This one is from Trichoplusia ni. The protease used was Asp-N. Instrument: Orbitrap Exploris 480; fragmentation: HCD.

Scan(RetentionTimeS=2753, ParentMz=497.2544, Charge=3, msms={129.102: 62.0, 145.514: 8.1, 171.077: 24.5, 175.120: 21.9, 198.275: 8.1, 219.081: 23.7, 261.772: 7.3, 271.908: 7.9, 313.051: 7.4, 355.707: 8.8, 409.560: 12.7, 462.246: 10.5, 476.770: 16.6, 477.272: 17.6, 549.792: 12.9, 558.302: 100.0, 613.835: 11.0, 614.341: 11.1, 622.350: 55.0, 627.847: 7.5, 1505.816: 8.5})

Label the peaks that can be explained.
175.120 (y1 +R), 355.707 (y5^2), 476.770 (y7^2 +LE), 558.302 (y8^2 +Y), 622.350 (y9^2 +K), 549.792 (y8-17^2), 613.835 (y9-17^2), 219.081 (a2), 477.272 (y7^2+i), 614.341 (y9-17^2+i)

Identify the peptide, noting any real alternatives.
{"DMKYLERIHER": "90%"}

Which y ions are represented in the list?
y1, y5, y7, y8 and y9.